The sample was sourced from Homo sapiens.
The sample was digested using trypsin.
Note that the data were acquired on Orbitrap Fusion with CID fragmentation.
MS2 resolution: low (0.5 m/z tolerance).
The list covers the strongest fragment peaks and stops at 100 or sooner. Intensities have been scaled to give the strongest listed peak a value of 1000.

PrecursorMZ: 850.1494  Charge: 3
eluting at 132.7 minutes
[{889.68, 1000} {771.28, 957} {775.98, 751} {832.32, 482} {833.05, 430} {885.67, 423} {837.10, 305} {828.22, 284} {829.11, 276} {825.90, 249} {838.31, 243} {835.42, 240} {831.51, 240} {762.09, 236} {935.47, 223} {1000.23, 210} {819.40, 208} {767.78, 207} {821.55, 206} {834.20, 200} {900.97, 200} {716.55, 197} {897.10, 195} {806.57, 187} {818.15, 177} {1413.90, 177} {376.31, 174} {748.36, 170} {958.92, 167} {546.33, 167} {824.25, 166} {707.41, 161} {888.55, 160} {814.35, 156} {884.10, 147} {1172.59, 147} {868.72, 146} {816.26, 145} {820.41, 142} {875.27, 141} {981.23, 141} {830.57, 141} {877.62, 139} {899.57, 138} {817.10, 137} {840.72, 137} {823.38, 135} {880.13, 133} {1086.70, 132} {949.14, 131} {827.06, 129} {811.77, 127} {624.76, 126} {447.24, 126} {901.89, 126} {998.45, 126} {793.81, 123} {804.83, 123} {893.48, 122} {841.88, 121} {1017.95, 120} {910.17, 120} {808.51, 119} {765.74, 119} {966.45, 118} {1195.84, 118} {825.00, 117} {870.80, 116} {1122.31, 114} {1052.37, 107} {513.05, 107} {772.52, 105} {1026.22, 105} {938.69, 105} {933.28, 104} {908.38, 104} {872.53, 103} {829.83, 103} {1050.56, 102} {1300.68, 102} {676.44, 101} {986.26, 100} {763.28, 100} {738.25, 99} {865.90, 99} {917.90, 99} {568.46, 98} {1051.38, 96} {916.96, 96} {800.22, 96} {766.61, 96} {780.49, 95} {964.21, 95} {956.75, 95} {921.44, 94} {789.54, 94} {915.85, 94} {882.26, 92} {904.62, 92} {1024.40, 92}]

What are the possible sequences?
(+229.16)-FTFLYVGDQLHLNPQVAK(+229.16)
Confidence: 99%

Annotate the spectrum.
376.31 -> y1, 447.24 -> y2, 546.33 -> y3, 624.76 -> y9^2, 707.41 -> b10^2, 738.25 -> b4, 771.28 -> y5, 775.98 -> b11^2, 832.32 -> b12^2, 885.67 -> y6, 889.68 -> b13^2, 998.45 -> y7, 1172.59 -> b8

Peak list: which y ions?
y1, y2, y3, y5, y6, y7 and y9.